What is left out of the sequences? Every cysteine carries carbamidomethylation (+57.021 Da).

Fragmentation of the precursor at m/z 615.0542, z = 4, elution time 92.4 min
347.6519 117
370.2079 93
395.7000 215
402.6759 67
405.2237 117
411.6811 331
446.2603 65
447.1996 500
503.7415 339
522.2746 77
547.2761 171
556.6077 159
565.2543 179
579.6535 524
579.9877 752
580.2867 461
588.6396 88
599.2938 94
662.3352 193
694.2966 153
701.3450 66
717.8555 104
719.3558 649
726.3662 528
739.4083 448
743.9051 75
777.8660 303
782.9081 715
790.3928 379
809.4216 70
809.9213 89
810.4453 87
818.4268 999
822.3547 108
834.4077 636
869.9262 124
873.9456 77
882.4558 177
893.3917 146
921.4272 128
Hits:
- RFTCEQALQHPWIAGDTALDK, 99%
Elemental formula: C108H165N31O33S | Monoisotopic mass: 2456.1907 Da | Mass error: -1.2 ppm | Explained intensity: 79% | Cleavages seen: 11 of 20 | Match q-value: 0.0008 | Protein match: Calcium/calmodulin-dependent protein kinase type 1 (Camk1, Q91YS8) | Residues: 264-284 | Taxon: Mus musculus | Precursor neutral mass: 2456.188 Da
Ion assignments: [(818.4268, "y15^2+"), (782.9081, "y14^2+"), (719.3558, "y7"), (834.4077, "b13^2+"), (726.3662, "y13^2+"), (447.1996, "b7^2+"), (580.2867, "b14^3+"), (790.3928, "y8"), (503.7415, "b8^2+"), (411.6811, "b6^2+"), (777.8660, "b12^2+"), (395.7000, "y8^2+"), (662.3352, "y6"), (565.2543, "b4"), (882.4558, "y16^2+"), (556.6077, "b13^3+"), (694.2966, "b5"), (893.3917, "b7"), (869.9262, "b14^2+"), (347.6519, "b5^2+"), (405.2237, "b3"), (822.3547, "b6"), (717.8555, "y13-17^2+"), (599.2938, "b15^3+"), (809.9213, "y15-17^2+"), (588.6396, "y16^3+"), (522.2746, "y14^3+"), (873.9456, "y16-17^2+"), (809.4216, "y15-18^2+"), (402.6759, "b6-18^2+"), (701.3450, "y7-18"), (446.2603, "y4")]

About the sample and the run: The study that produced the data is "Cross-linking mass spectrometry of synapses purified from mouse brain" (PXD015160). Material from Mus musculus was analysed. Sample details: material: hippocampal synaptosomes; treatment: DSSO cross-linking. The enzyme used for digestion was trypsin. Instrument used: LTQ Orbitrap. Fragmentation used: CID.